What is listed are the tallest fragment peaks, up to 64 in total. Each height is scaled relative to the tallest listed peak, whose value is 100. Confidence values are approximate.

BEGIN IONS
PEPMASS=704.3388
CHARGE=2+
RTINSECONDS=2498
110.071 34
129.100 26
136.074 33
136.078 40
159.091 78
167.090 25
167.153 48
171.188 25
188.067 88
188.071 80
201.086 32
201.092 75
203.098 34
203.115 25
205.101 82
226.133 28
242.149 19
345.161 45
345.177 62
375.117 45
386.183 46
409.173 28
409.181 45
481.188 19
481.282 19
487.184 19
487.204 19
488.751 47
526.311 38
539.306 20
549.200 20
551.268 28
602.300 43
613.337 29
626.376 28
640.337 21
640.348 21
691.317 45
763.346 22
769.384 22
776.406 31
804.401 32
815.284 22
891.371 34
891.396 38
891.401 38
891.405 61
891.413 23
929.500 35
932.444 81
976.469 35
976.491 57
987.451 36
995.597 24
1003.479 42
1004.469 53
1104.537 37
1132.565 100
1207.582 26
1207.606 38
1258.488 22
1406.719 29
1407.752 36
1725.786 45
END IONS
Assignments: 136.074 -> imm. Y, 159.091 -> imm. W, 201.086 -> b2, 205.101 -> y1, 386.183 -> y3-H2O, 602.300 -> b10^2+, 763.346 -> b6, 891.396 -> b7, 929.500 -> y7, 976.491 -> a8, 987.451 -> b8-NH3, 1004.469 -> b8, 1207.582 -> y9
Proposed peptide: AEYDQRQLQAW
Estimated confidence: 0.99
PTMs: none
Formula: C62H90N18O20
Monoisotopic mass: 1406.6579 Da
Error: +3.7 ppm
Explained intensity: 23%
From protein: RNA polymerase II elongation factor ELL (ELL, P55199)
Residues: 610-620
Organism: Homo sapiens
Precursor neutral mass: 1406.663 Da

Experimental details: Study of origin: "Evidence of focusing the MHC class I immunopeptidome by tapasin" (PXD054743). The sample comes from Homo sapiens. Peptides analyzed as is, no protease digest. The measurements were made on TripleTOF 5600.